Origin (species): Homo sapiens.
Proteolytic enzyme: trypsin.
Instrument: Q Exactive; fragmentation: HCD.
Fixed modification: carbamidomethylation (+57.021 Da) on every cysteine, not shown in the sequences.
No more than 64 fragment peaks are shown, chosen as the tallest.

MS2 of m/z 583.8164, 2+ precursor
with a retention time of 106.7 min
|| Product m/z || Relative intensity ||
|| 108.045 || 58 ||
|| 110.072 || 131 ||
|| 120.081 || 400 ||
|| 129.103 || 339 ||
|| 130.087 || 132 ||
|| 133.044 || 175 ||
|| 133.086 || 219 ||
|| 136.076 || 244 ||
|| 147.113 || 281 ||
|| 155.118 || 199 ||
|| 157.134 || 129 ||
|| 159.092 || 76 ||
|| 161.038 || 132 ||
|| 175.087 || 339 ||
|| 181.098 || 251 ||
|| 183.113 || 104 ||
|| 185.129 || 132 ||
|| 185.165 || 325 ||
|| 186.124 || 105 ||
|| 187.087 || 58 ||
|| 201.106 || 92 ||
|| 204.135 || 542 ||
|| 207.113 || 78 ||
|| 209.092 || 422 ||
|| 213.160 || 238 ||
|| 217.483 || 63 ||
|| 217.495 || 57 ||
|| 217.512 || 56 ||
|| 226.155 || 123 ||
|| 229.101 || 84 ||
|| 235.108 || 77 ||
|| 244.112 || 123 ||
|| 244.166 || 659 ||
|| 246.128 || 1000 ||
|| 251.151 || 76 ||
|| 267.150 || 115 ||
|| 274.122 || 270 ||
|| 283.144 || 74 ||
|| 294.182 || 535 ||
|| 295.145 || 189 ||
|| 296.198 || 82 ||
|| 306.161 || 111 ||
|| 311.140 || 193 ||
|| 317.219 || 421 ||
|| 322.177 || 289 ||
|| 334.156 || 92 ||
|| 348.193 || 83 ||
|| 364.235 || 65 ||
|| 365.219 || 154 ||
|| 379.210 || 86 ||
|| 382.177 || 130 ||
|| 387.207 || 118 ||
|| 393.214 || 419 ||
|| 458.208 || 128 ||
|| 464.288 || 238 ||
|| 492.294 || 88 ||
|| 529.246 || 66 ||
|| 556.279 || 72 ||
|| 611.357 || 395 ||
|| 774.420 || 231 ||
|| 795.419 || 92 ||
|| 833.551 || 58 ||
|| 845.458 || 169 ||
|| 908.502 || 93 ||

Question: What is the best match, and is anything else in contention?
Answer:
#1 (-17.03)-QPIAYFFLGK: 99%

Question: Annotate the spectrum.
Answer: 204.135 (y2), 294.182 (a3), 209.092 (b2), 317.219 (y3), 393.214 (b4), 120.081 (imm F), 611.357 (y5), 129.103 (y1-18), 322.177 (b3), 147.113 (y1), 181.098 (a2), 136.076 (imm Y), 464.288 (y4), 774.420 (y6), 311.140 (int(YF)), 295.145 (int(FF)), 845.458 (y7), 365.219 (a4), 130.087 (y1-17), 185.129 (int(IA)), 382.177 (int(AYF)), 157.134 (int(IA-28)), 458.208 (int(YFF)), 267.150 (int(FF-28)), 186.124 (y2-18), 348.193 (int(IAY)), 207.113 (int(AY-28)), 235.108 (int(AY)), 283.144 (int(YF-28)), 556.279 (b5), 529.246 (int(AYFF))